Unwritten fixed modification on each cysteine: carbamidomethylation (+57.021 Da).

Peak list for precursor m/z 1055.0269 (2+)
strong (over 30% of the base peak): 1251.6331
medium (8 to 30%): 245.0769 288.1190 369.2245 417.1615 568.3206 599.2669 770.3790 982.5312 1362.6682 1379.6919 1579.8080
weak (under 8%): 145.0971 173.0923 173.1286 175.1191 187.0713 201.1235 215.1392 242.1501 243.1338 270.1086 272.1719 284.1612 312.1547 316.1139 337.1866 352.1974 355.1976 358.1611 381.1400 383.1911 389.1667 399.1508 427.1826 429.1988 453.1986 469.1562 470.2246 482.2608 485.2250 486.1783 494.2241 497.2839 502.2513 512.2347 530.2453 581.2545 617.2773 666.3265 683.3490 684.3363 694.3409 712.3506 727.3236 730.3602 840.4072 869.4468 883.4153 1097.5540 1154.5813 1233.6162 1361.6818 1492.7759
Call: TADELSLQPGDLVSDAQPPR (99%)
Error: +0.3 ppm | Share of listed intensity explained: 88% | Neutral mass: 2108.039 Da | Order taken from the database: T1-A2
Fragment matches: y1 at 175.12, y2 at 272.17, y3 at 369.22, y4 at 497.28, y5 at 568.32, y6 at 683.35, y7 at 770.38, y8 at 869.45, y9 at 982.53, y10 at 1097.55, y11 at 1154.58, y12 at 1251.63, y13 at 1379.69, y14 at 1492.78, y15 at 1579.81, b2 at 173.09, b3 at 288.12, b4 at 417.16, b5 at 530.25, b6 at 617.28, b7 at 730.36, y3-NH3 at 352.20, y6-NH3 at 666.33, y12-H2O at 1233.62, y13-H2O at 1361.68, y13-NH3 at 1362.67, b3-H2O at 270.11, b4-H2O at 399.15, b5-H2O at 512.23, b6-H2O at 599.27, b7-H2O at 712.35, b8-H2O at 840.41, a2 at 145.10, a4 at 389.17, a5 at 502.25, int(LS-CO) at 173.13, int(AD) at 187.07, int(LS) at 201.12, int(EL-CO) at 215.14, int(LQ) at 242.15, int(EL) at 243.13, int(DE) at 245.08, int(ADE) at 316.11, int(DEL) at 358.16, int(PGDL) at 383.19, int(ADEL) at 429.20, int(PGDLV) at 482.26

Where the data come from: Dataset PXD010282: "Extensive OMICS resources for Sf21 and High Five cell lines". Species in the dataset: Spodoptera frugiperda and Trichoplusia ni. Recorded for this sample: strain: Sf21; material: cells; extract: tryptic peptides, high pH reversed-phase prefractionated; method: MaxQuant Andromeda peak list, HCD FTMS. Enzyme: trypsin. Processing: isotope clusters collapsed and converted to charge 1; other peaks left as measured.